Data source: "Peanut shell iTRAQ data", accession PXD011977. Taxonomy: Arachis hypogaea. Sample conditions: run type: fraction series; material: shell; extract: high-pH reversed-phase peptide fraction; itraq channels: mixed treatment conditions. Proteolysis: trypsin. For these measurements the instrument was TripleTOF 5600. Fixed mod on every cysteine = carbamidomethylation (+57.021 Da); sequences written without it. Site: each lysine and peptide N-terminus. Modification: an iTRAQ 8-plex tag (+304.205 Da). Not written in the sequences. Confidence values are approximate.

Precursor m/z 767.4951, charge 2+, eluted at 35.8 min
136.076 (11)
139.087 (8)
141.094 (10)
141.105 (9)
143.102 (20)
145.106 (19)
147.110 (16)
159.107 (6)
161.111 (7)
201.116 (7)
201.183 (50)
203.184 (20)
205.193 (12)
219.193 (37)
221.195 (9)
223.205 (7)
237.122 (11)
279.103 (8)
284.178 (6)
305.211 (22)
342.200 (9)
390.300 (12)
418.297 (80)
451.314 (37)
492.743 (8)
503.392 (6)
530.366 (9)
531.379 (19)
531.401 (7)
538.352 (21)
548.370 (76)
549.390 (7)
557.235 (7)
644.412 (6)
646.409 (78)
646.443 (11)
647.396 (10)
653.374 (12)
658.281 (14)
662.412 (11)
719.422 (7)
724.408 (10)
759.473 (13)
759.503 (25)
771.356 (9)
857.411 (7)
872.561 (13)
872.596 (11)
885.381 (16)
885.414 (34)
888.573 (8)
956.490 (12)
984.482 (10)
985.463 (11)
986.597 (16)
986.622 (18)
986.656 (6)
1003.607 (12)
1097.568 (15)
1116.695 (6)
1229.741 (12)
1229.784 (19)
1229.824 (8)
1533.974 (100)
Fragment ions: 451.31 [y1+ +K], 548.37 [y2+ +P], 662.41 [y3+ +N], 888.57 [y5+ +IL], 1003.61 [y6+ +D], 1116.70 [y7+ +I], 418.30 [b1+ +L], 531.38 [b2+ +I], 646.41 [b3+ +D], 759.50 [b4+ +I], 872.56 [b5+ +L], 986.62 [b6+ +N], 986.60 [y6-NH3+], 390.30 [a1+], 503.39 [a2+], 1533.97 [p+], 342.20 [int IDI], 305.21 [whole tag]
Proposed sequence: LIDILNPK
Certainty: 0.99
Mods: only the fixed ones; Calculated monoisotopic mass: 1532.9751 Da; Share of listed intensity explained: 48%; Bonds covered: 7 of 7; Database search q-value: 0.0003; Organism: Arachis hypogaea